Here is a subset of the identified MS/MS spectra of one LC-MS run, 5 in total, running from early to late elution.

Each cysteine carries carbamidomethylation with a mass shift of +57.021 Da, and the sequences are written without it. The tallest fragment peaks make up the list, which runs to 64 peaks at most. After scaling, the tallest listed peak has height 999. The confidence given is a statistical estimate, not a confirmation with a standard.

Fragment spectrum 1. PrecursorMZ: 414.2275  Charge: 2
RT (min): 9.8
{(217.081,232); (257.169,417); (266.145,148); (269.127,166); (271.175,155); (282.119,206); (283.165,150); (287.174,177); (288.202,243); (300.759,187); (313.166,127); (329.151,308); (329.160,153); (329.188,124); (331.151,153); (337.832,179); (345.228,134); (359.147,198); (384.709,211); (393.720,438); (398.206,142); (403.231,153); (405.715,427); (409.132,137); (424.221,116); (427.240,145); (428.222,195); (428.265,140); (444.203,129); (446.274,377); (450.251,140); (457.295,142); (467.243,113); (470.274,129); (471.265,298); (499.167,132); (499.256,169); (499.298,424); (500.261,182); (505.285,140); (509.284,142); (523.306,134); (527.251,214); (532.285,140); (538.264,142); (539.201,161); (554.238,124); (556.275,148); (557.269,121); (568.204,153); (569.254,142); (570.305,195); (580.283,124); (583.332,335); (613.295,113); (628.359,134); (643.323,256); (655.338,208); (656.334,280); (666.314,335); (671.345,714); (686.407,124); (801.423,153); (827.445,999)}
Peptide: RGDVAGPR - firm
Ion assignments: b3 (329.160), y3 (329.188), precursor-NH3^2 (405.715), b4 (428.222), a5 (471.265), b5 (499.256), y5 (499.298), b6-H2O (538.264), b6 (556.275), y7 (671.345), precursor (827.445)

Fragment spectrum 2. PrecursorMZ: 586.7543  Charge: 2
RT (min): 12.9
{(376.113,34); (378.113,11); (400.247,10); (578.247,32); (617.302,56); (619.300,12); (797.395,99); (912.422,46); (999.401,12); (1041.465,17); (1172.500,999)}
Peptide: MEDYSESRR - good
Ion assignments: b3 (376.113), y3-H2O (400.247), precursor-NH3^2 (578.247), y5-NH3 (617.302), y6 (797.395), y7 (912.422), y8 (1041.465), precursor (1172.500)

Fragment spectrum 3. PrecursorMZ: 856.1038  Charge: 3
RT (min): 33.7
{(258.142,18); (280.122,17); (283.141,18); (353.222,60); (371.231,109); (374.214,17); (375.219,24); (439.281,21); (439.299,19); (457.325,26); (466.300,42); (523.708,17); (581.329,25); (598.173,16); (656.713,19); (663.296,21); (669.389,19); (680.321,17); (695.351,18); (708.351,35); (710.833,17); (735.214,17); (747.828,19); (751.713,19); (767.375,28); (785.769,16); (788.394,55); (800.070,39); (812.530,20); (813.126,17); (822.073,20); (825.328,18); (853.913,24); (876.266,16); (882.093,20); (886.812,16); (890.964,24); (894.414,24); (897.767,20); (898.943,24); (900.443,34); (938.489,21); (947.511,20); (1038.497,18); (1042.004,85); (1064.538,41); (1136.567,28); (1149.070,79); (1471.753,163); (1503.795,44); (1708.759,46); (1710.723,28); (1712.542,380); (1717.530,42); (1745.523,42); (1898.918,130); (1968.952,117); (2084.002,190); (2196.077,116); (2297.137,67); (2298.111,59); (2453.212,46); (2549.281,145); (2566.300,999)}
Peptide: IGVTLNATSQTHAHAYLLGEDQAR - good
Ion assignments: b4-H2O (353.222), b4 (371.231), y3 (374.214), b5-H2O (466.300), b6-NH3 (581.329), b7 (669.389), y7 (788.394), y16^2 (898.943), y19^2 (1042.004), y9 (1064.538), y21^2 (1149.070), y18 (1968.952), y20 (2196.077), y21 (2297.137), y23 (2453.212), precursor (2566.300)

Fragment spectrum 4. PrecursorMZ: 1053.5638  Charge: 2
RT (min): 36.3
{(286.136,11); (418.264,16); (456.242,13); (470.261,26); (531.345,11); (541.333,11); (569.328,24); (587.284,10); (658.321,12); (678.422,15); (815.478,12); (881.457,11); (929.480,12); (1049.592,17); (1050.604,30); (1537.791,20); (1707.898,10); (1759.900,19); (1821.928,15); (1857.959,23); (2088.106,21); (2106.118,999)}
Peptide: IAVDAVMAASQPHHFLAVTK - good
Ion assignments: y4 (418.264), b5 (470.261), y5 (531.345), a6 (541.333), b6 (569.328), y6 (678.422), y7 (815.478), b10 (929.480), y9 (1049.592), y14 (1537.791), y16 (1707.898), b17 (1759.900), precursor (2106.118)

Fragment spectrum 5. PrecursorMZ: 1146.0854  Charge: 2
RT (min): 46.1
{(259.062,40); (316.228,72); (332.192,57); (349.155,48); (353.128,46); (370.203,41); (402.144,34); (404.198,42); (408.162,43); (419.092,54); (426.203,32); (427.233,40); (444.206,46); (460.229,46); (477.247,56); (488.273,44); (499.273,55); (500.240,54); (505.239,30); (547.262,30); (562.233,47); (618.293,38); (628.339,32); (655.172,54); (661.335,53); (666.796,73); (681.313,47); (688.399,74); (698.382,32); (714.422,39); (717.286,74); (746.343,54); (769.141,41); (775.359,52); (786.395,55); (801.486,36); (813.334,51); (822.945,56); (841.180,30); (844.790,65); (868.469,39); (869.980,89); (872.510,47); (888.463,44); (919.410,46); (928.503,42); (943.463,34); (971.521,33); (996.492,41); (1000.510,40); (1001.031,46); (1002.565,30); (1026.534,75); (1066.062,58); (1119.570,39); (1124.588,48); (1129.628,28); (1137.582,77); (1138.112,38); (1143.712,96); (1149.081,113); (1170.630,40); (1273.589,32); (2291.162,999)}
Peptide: YQGGVGVNWDITEALSLGVNAK - good
Ion assignments: y3 (332.192), b3 (349.155), a5 (477.247), y5 (488.273), b5 (505.239), b7 (661.335), y7 (688.399), b8 (775.359), y8 (801.486), y9 (872.510), y20^2 (1000.510), precursor-NH3^2 (1137.582), b12-NH3 (1273.589), precursor (2291.162)

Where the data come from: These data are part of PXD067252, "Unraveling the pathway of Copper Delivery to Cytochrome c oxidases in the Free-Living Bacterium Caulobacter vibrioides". Sample species: Caulobacter vibrioides NA1000. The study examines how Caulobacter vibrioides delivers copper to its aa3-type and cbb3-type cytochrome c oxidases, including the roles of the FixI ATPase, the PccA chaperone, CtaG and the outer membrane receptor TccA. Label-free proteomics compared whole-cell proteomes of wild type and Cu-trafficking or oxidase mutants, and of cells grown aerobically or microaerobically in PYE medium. The sample: strain: NA1000; material: whole cells. Enzymatic digestion was performed using trypsin. The mass spectrometer used for acquisition was timsTOF Pro.